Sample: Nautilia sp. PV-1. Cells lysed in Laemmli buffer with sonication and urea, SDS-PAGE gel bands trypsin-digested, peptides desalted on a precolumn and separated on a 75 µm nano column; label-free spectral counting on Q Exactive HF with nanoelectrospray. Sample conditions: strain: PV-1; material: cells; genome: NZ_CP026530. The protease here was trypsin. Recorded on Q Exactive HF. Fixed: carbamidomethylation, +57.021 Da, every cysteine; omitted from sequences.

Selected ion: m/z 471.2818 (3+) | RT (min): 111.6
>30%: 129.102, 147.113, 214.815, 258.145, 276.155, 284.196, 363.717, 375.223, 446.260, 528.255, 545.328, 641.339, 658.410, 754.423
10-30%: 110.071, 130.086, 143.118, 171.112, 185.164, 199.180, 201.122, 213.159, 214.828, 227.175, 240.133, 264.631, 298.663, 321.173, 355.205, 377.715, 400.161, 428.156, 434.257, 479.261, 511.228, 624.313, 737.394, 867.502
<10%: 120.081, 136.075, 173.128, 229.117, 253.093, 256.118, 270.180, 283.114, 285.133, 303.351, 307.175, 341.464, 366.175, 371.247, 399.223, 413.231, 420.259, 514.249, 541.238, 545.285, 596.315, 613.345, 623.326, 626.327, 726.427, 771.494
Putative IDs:
#1 KFHDLLLVAVEK, 99%
Theoretical neutral mass: 1410.8235 Da
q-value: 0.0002
Protein match: DUF1931 family protein (NAMH_0106, B9L7D5)
Protein positions: 37-48
Labelled peaks: y1 147.113; y2 276.155; y3 375.223; y4 446.260; y5 545.328; y6 658.410; y7 771.494; b3 413.231; b4 528.255; b4^2+ 264.631; b5 641.339; b5^2+ 321.173; b6 754.423; b6^2+ 377.715; b7 867.502; b7^2+ 434.257; y1-H2O 129.102; y1-NH3 130.086; y2-H2O 258.145; b4-NH3 511.228; b4-NH3^2+ 256.118; b5-H2O 623.326; b5-NH3 624.313; b6-NH3 737.394; a5 613.345; a6 726.427; int. VA-CO 143.118; int. VA 171.112; int. LV-CO 185.164; int. LL-CO 199.180; int. DL-CO 201.122; int. LV 213.159; int. LL 227.175; int. DL 229.117; int. HD 253.093; int. VAV 270.180; int. LVA 284.196; int. FH 285.133; int. HDL 366.175; int. VAVE 399.223; int. FHD 400.161; int. HDLL 479.261; imm(H) 110.071; imm(F) 120.081